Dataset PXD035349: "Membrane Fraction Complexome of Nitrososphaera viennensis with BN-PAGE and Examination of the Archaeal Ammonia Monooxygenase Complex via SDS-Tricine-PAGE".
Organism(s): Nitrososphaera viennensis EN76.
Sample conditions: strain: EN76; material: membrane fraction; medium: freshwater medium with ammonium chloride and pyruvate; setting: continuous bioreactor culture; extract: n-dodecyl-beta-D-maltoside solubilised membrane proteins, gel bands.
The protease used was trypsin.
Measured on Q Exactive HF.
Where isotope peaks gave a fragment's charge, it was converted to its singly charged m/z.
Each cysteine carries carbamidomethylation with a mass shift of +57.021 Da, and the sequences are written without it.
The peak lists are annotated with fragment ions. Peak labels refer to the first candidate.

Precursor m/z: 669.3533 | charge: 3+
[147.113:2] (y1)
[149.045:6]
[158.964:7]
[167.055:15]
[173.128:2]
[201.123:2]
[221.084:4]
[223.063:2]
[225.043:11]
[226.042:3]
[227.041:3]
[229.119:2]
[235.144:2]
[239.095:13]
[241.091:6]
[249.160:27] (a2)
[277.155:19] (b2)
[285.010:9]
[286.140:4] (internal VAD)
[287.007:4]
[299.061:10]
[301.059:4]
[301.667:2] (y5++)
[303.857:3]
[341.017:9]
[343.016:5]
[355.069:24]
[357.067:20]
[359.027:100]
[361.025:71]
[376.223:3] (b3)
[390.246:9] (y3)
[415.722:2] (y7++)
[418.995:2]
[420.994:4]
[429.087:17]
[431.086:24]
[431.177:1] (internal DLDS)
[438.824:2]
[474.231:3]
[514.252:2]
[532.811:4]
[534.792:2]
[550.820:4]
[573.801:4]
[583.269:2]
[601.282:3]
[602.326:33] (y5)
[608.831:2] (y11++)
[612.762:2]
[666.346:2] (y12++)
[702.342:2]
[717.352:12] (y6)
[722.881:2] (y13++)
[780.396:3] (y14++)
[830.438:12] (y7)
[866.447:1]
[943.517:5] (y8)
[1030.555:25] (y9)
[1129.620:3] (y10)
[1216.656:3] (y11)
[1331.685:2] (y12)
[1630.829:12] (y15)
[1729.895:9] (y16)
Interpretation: LYVADLDSVSIIDPDSRK
Confidence in the match: confident, 99%
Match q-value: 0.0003; Organism: Nitrososphaera viennensis; Order not shown by the fragments: L1-Y2, P14-D15, S16-R17